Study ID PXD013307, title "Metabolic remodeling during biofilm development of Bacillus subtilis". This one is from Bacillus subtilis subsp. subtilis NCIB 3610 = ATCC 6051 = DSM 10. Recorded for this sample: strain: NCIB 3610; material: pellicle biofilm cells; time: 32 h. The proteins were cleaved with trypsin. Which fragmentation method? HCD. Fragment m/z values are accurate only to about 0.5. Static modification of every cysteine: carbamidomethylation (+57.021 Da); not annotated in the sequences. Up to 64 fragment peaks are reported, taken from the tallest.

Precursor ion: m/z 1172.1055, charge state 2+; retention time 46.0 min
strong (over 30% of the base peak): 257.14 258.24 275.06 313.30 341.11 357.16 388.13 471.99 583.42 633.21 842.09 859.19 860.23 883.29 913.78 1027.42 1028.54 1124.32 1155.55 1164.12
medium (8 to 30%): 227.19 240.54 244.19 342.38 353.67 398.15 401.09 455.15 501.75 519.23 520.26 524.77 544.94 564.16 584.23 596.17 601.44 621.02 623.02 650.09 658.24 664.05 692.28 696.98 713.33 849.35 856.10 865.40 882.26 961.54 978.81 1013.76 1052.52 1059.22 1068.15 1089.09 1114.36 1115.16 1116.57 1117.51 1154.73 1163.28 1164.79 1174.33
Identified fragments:
275.06: y2 +QK
388.13: y3 +L
519.23: y4 +M
633.21: y5 +N
859.19: y7 +PE
1027.42: y9 +PA
1114.36: y10 +S
357.16: b3 +ISR
882.26: b8
1116.57: b10 +SF
257.14: y2-H2O
865.40: b8-NH3
1163.28: parent-H2O(2+)
1028.54: y9 M+1
Putative peptide: ISRPEVAESFLSPAPENMLQK
Assignment confidence: near certain, 99%
Other candidates: none found
Modifications: none; Chemical formula: C103H167N27O33S; Mass error: +1.0 ppm; Backbone bonds with an ion: 10 of 20; Observed mass: 2342.196 Da